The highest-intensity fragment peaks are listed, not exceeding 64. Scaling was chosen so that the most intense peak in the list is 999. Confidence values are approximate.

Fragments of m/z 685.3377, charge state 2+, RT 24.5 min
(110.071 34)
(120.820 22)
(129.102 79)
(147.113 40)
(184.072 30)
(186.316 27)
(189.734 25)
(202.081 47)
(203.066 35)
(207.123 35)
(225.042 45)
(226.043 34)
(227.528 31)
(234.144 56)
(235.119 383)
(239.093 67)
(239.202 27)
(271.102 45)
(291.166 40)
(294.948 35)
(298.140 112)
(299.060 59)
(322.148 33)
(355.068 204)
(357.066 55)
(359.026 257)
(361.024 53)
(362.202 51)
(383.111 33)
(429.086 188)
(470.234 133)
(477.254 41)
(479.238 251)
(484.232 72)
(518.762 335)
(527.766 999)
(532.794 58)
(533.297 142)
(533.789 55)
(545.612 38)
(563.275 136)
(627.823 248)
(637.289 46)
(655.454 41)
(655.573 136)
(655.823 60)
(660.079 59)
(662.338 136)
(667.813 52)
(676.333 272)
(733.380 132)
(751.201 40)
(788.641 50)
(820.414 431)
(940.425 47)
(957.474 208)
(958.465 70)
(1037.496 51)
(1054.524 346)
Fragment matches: 147.113 = y(1) +K; 234.144 = y(2) +S; 291.166 = y(3) +G; 362.202 = y(4) +A; 563.275 = y(6) +SN; 662.338 = y(7) +V; 733.380 = y(8) +A; 820.414 = y(9) +S; 957.474 = y(10) +H; 479.238 = y(10)(2+); 1054.524 = y(11) +P; 527.766 = y(11)(2+); 627.823 = y(13)(2+) +SL; 203.066 = b(2) +N[Deamidated]S; 637.289 = b(6); 129.102 = y(1)-H2O; 470.234 = y(10)-H2O(2+); 1037.496 = y(11)-NH3; 518.762 = y(11)-H2O(2+); 298.140 = b(3)-H2O; 676.333 = p-H2O(2+); 184.072 = internal-SN-H2O; 202.081 = internal-SN; 207.123 = internal-PH-CO; 235.119 = internal-PH; 322.148 = internal-PHS; 110.071 = Imm-H
Interpretation: N[Deamidated]SLPHSAVSNAGSK
Estimated probability: 99%
Calculated mass: 1368.6634 Da
Precursor mass error: -1.8 ppm
Cleavages seen: 12 of 13
Protein match: WD repeat-containing protein 20 (WDR20, Q8TBZ3)
Location: 433-446
Organism: Homo sapiens

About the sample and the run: Source organism: Homo sapiens. Precursors were fragmented using HCD.